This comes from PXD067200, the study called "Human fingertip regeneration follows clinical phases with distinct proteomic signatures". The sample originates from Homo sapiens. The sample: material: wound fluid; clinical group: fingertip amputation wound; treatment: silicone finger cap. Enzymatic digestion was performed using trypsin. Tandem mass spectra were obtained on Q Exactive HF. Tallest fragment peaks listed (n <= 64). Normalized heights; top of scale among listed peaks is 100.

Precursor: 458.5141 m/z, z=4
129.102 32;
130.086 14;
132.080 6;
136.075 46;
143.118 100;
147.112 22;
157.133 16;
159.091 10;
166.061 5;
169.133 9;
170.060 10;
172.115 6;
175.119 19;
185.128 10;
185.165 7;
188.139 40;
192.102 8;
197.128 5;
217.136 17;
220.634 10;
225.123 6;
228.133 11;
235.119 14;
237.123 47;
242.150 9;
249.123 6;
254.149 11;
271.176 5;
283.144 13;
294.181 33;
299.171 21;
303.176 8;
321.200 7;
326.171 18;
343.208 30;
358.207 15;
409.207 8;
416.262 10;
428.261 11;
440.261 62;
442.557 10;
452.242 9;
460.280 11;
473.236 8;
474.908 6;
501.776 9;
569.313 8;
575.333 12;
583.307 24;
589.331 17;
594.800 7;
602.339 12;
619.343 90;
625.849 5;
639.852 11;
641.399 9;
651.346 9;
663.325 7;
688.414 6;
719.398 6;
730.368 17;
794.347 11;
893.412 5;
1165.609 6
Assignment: GVALH(cam)RPDVYLLPPAR [35%]; or GVALHRPD(cam)VYLLPPAR [25%]; or (cam)-GVALHRPDVYLLPPAR [10%]
Measured neutral mass: 1830.027 Da
Peak labels (first sequence):
440.26 → y4+
136.08 → Imm-Y
129.10 → a2+
343.21 → y3+
583.31 → b10++
175.12 → y1+
228.13 → b3+
639.85 → b11++
220.63 → y4++
452.24 → b8++
501.78 → b9++
1165.61 → b10+